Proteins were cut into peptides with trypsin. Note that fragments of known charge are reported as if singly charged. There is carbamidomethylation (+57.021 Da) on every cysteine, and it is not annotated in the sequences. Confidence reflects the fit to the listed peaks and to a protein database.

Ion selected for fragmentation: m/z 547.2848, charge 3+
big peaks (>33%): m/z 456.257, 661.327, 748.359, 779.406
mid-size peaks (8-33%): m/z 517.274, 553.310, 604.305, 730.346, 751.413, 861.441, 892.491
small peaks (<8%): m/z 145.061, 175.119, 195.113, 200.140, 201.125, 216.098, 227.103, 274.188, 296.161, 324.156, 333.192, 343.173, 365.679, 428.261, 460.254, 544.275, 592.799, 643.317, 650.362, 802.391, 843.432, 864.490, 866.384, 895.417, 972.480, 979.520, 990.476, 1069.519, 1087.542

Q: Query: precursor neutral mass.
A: Neutral mass: 1638.833 Da; formula: (m/z − 1.00728) × 3.

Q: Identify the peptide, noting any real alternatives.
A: RGEIPPELSGSGGEVR
Confidence in the match: 99%

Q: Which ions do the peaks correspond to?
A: {"internal SG": 145.061, "y(1)+": 175.119, "internal PP": 195.113, "internal LS": 201.125, "internal PE": 227.103, "y(2)+": 274.188, "internal PPE": 324.156, "b(3)+": 343.173, "y(8)-H2O++": 365.679, "a(4)+": 428.261, "b(4)+": 456.257, "y(4)+": 460.254, "y(5)+": 517.274, "y(11)++": 544.275, "b(5)+": 553.310, "y(12)++": 592.799, "y(6)+": 604.305, "y(7)-H2O+": 643.317, "b(6)+": 650.362, "y(7)+": 661.327, "y(8)-H2O+": 730.346, "y(8)+": 748.359, "a(7)+": 751.413, "b(7)+": 779.406, "y(9)-H2O+": 843.432, "y(9)+": 861.441, "a(8)+": 864.490, "b(8)+": 892.491, "y(10)-H2O+": 972.480, "b(9)+": 979.520, "y(11)-H2O+": 1069.519, "y(11)+": 1087.542}

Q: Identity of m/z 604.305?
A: m/z 604.305 is due to y(6)+, that is, the last 6 residues (SGGEVR), charge 1+.

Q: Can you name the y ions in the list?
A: y1, y2, y4, y5, y6, y7, y8, y9, y11 and y12.